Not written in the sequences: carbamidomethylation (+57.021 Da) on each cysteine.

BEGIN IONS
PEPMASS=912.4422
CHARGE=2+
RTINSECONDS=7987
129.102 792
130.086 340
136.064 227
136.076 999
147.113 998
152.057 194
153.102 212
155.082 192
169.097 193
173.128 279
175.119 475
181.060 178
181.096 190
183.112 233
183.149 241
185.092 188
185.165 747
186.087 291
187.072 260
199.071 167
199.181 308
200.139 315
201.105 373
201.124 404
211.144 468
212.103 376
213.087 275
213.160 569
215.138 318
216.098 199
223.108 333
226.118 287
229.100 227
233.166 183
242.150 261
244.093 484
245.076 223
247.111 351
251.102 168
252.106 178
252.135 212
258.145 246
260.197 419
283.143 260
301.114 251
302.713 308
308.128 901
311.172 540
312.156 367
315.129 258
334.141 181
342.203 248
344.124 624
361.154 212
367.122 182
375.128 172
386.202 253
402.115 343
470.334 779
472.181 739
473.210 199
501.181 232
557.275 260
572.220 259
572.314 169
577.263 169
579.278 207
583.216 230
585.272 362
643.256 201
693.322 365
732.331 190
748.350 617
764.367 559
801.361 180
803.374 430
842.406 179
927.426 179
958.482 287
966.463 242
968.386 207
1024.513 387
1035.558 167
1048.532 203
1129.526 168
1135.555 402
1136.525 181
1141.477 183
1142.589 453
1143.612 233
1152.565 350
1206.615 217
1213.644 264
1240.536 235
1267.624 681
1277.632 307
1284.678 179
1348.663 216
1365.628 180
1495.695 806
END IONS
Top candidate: ISQPMDQIFAN[+0.9840]SAICK (very weak)
Peak identities: 129.10 [y1-H2O], 130.09 [y1-NH3], 147.11 [y1], 173.13 [a2], 183.11 [b2-H2O], 201.12 [b2], 311.17 [b3-H2O], 312.16 [b3-NH3], 334.14 [internal FAN[+0.9840]], 557.28 [b5], 585.27 [internal PMDQI], 693.32 [y6], 748.35 [y13++], 764.37 [y7], 803.37 [y14-H2O++], 1024.51 [y9], 1135.56 [y10-NH3], 1152.57 [y10], 1495.70 [y13]

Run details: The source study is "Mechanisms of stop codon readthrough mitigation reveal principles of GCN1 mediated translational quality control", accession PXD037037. The study covers Caenorhabditis elegans and Homo sapiens. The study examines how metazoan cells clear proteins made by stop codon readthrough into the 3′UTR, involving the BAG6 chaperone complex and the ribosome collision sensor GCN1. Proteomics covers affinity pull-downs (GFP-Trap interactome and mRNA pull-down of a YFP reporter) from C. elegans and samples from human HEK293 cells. The proteins underwent trypsin digestion. Fragment spectra were generated by HCD and measured on Q Exactive HF.